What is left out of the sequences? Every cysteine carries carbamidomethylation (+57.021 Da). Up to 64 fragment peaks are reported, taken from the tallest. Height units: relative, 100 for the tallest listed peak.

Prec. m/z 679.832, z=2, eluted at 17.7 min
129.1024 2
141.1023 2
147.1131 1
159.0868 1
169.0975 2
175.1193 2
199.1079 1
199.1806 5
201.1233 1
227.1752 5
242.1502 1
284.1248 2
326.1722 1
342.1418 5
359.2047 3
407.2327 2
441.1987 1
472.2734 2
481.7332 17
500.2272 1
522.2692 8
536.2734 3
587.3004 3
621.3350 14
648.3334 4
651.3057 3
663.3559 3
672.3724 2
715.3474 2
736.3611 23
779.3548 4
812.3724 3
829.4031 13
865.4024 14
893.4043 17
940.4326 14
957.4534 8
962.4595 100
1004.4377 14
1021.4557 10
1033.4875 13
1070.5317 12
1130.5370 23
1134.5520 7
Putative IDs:
1) IDPAPEDVYPSR (confidence 99%)
Monoisotopic mass: 1357.6514 Da; Intensity explained: 60%; Bond coverage: 9 of 11; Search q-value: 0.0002; Protein: Clp R domain-containing protein (PPAR00522_LOCUS7673, A0A7S0V0Q9); Residues: 78-89; Measured neutral mass: 1357.649 Da; Residues the ladder does not order: I1-D2, P10-S11
Fragment assignments:
129.1024 2 none
141.1023 2 int PA-CO
147.1131 1 none
159.0868 1 none
169.0975 2 int PA
175.1193 2 y(1)
199.1079 1 none
199.1806 5 none
201.1233 1 a(2)
227.1752 5 none
242.1502 1 none
284.1248 2 int DPA
326.1722 1 b(3)
342.1418 5 none
359.2047 3 y(3)
407.2327 2 none
441.1987 1 int PEDV
472.2734 2 none
481.7332 17 y(8)(2+)
500.2272 1 none
522.2692 8 y(4)
536.2734 3 none
587.3004 3 none
621.3350 14 y(5)
648.3334 4 none
651.3057 3 none
663.3559 3 none
672.3724 2 none
715.3474 2 none
736.3611 23 y(6)
779.3548 4 none
812.3724 3 none
829.4031 13 none
865.4024 14 y(7)
893.4043 17 none
940.4326 14 none
957.4534 8 none
962.4595 100 y(8)
1004.4377 14 none
1021.4557 10 none
1033.4875 13 y(9)
1070.5317 12 none
1130.5370 23 y(10)
1134.5520 7 none

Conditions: The sample analysed here came from Polytomella sp. SAG 198.80. The sample: strain: SAG 198.80; material: cells; medium: HBP medium with butyrate (1 gC/L); time: exponential growth phase. Digestion enzyme: trypsin. Spectra were acquired on Q Exactive HF.